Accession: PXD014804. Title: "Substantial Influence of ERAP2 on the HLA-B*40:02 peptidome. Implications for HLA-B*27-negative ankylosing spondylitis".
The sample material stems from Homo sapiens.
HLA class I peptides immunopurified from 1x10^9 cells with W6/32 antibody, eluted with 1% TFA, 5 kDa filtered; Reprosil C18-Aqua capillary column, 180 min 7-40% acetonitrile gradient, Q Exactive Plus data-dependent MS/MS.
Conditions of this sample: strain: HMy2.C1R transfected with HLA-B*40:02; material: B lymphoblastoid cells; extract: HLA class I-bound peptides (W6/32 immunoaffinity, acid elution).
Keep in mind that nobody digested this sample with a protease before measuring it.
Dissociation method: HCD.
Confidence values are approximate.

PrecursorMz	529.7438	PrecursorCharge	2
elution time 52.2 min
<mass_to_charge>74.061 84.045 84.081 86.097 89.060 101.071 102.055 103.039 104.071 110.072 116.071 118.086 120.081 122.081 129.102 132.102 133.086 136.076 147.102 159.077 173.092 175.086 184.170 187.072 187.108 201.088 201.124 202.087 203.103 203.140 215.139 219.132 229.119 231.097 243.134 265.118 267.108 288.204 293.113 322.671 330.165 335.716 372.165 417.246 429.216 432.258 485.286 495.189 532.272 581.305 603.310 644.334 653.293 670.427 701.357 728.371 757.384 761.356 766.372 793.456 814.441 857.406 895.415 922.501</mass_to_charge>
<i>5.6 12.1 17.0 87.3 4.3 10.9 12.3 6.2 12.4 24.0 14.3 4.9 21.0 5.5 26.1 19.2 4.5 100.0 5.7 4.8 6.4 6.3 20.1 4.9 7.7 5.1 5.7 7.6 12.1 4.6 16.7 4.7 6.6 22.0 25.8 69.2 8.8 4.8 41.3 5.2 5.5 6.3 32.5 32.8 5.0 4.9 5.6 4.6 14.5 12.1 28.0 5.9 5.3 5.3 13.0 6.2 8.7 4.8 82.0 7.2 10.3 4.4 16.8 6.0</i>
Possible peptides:
* YEYADERL - confident
Theoretical neutral mass: 1057.4716 Da; Mass error: +1.3 ppm; Explained intensity: 52%; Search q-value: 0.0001; Protein's organism: Homo sapiens; Neutral mass: 1057.473 Da; Residues the ladder does not order: none
Fragment matches:
- 84.045: E-H2O immonium
- 86.097: L/I immonium
- 102.055: E immonium
- 132.102: y1
- 136.076: Y immonium
- 159.077: internal AD-CO
- 187.072: internal AD
- 265.118: a2
- 288.204: y2
- 293.113: b2
- 417.246: y3
- 532.272: y4
- 603.310: y5
- 766.372: y6
- 895.415: y7